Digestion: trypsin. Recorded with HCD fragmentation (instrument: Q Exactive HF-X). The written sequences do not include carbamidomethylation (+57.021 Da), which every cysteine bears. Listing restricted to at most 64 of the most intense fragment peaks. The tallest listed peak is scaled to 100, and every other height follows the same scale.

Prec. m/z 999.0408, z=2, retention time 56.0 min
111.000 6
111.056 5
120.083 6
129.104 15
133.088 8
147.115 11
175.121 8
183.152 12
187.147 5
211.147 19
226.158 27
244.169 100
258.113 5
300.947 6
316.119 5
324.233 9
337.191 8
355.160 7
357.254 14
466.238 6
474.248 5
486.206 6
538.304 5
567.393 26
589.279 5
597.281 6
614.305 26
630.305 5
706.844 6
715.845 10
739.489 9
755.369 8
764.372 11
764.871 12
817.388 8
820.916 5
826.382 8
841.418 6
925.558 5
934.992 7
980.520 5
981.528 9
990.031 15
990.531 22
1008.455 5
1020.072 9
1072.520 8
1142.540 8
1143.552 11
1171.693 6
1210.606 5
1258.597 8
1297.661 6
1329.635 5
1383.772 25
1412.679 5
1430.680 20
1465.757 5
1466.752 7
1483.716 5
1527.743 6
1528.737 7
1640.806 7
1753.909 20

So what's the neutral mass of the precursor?
By the relation M = (m/z − 1.00728) × 2, M is 1996.067 Da.

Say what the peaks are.
147.115 [y(1)], 244.169 [y(2)], 357.254 [y(3)], 567.393 [y(5)], 739.489 [y(7)], 1171.693 [y(11)], 1383.772 [y(13)], 934.992 [y(17)++], 226.158 [b(2)], 614.305 [b(5)], 826.382 [b(7)], 1072.520 [b(9)], 1258.597 [b(11)], 1329.635 [b(12)], 1430.680 [b(13)], 715.845 [b(13)++], 1527.743 [b(14)], 764.372 [b(14)++], 820.916 [b(15)++], 1753.909 [b(16)], 129.104 [y(1)-H2O], 337.191 [b(3)-H2O], 466.238 [b(4)-NH3], 597.281 [b(5)-NH3], 1412.679 [b(13)-H2O], 706.844 [b(13)-H2O++], 755.369 [b(14)-H2O++], 990.031 [precursor-H2O++], 990.531 [precursor-NH3++], 183.152 [PL-CO internal], 211.147 [PL internal], 258.113 [EQ internal], 324.233 [PLL internal], 486.206 [PEQM internal], 120.083 [imm(F)], 764.871 [b(14)++ 13C], 1528.737 [b(14) 13C]

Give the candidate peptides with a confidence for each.
KPEQMPDFVADATPLLPK - 0.99